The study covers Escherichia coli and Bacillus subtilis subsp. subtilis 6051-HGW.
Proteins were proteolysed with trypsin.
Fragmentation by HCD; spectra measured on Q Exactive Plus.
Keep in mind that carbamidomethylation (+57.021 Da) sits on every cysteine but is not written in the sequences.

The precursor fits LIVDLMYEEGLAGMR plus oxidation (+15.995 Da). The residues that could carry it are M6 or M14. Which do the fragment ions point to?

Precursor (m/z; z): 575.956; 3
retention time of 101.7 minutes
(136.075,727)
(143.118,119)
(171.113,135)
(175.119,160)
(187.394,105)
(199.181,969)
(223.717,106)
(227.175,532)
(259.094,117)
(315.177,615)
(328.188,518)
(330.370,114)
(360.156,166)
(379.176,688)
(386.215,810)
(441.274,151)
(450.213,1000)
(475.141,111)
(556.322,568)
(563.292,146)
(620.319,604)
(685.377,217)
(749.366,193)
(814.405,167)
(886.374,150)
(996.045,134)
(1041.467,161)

The site is M14, and the peptide is written LIVDLMYEEGLAGM[+15.9949]R. ion(s): y3 at 379.176, y4 at 450.213 and y6 at 620.319 | fits: M14 | does not fit: M6.

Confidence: 99%
Peak annotations:
imm. Y: 136.075
internal-GL-CO: 143.118
internal-GL: 171.113
y1: 175.119
a2: 199.181
b2: 227.175
internal-EE: 259.094
y3-CH4SO: 315.177
internal-IVD: 328.188
internal-DLM: 360.156
y3: 379.176
y4-CH4SO: 386.215
b4: 441.274
y4: 450.213
y6-CH4SO: 556.322
y5: 563.292
y6: 620.319
y7: 749.366
y8-CH4SO: 814.405
y9: 1041.467